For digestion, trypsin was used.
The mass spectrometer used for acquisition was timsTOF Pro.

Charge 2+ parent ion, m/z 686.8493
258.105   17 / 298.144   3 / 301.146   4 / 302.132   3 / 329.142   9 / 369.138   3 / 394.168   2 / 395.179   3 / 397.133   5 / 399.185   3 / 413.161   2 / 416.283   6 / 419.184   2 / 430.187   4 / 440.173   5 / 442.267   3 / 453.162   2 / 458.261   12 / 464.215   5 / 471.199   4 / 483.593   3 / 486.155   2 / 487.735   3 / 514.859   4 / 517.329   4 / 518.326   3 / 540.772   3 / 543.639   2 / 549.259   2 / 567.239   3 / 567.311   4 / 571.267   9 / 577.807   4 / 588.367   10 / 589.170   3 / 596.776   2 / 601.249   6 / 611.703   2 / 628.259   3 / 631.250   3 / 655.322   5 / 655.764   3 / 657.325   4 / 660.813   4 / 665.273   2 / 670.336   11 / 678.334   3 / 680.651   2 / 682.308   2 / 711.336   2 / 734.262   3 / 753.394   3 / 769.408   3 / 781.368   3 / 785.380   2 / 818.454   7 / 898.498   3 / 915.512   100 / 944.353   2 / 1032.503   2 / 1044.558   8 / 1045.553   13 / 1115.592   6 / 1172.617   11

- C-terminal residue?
  K (lysine).

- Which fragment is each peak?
  258.11: b3
301.15: a4
302.13: int(TEA)
329.14: b4
399.19: int(AEPT)
416.28: y4
440.17: b5-H2O
458.26: y9++
517.33: y5
571.27: int(PTEATA)
577.81: y12-H2O++
588.37: y6
678.33: prec-NH3++
818.45: y8
898.50: y9-NH3
915.51: y9
1044.56: y10
1115.59: y11
1172.62: y12

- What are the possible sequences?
  1. AEGAEPTEATAVVK, probability 99%